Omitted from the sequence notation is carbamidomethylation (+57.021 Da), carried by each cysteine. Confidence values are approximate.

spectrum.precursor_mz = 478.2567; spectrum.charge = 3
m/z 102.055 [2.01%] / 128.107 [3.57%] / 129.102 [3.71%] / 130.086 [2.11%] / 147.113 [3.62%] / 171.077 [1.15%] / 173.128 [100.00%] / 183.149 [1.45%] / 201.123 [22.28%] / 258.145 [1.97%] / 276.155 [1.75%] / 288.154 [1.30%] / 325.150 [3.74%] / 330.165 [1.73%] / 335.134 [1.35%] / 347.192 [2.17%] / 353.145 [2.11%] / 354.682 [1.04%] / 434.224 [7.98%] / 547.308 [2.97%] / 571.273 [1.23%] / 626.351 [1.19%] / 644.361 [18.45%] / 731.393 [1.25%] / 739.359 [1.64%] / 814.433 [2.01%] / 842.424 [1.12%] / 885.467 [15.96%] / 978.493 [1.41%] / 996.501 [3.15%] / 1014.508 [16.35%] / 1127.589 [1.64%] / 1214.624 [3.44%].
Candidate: SLSLEATSPLSAEK
Certainty: 99%
Modifications: none
Molecular formula: C61H105N15O24
Calculated monoisotopic mass: 1431.7457 Da
Backbone bonds with an ion: 9 of 13
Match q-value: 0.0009
Protein's organism: Homo sapiens
Observed mass: 1431.748 Da
What each peak is: immonium E = 102.055, y1-H2O = 129.102, y1-NH3 = 130.086, y1 = 147.113, a2 = 173.128, b2 = 201.123, y2-H2O = 258.145, y2 = 276.155, b3 = 288.154, y3-NH3 = 330.165, y3 = 347.192, y4 = 434.224, y5 = 547.308, y6-H2O = 626.351, y6 = 644.361, y7 = 731.393, y8-H2O = 814.433, y9-H2O = 885.467, y10-H2O = 1014.508, y11-H2O = 1127.589, y12-H2O = 1214.624

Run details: This one is from Homo sapiens. Protease used: trypsin. Instrument and fragmentation method: Q Exactive, HCD.